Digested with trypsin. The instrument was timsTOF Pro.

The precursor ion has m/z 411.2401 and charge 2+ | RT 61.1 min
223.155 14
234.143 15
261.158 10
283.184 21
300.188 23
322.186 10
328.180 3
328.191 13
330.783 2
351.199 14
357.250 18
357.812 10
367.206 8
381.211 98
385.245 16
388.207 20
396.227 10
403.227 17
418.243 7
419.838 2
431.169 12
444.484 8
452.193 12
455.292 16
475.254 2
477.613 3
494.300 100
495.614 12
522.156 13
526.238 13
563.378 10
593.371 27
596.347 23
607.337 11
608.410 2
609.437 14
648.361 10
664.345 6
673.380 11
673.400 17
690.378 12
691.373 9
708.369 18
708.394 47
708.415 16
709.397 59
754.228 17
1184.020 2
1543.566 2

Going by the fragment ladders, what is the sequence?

A neutral mass of 820.466 Da follows from the precursor at m/z 411.2401 with charge 2+.

y ions, from the C-terminus, starting at water plus a proton (19.018):
y2 234.143: +215.125 = a mass that would fit K + S
y3 381.211: +147.068 = F
y4 494.300: +113.089 = L/I
y5 593.371: +99.071 = V
y6 708.394: +115.023 = D
From the last y ion up to MH+: 113.08 = L/I

Together the steps give LDVLF<gap 215.125>, with each open stretch written as its mass. Each L may be isoleucine.

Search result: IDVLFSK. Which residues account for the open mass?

SK accounts for the 215.125 gap (calc. 215.127).
Its calculated mass is 820.469 Da, and the precursor gives 820.466.

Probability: 99%
Fragment assignments: 234.143 y(2)+, 300.188 a(3)+, 328.191 b(3)+, 381.211 y(3)+, 475.254 DVLF internal, 494.300 y(4)+, 593.371 y(5)+, 690.378 y(6)-H2O+, 691.373 y(6)-NH3+, 708.394 y(6)+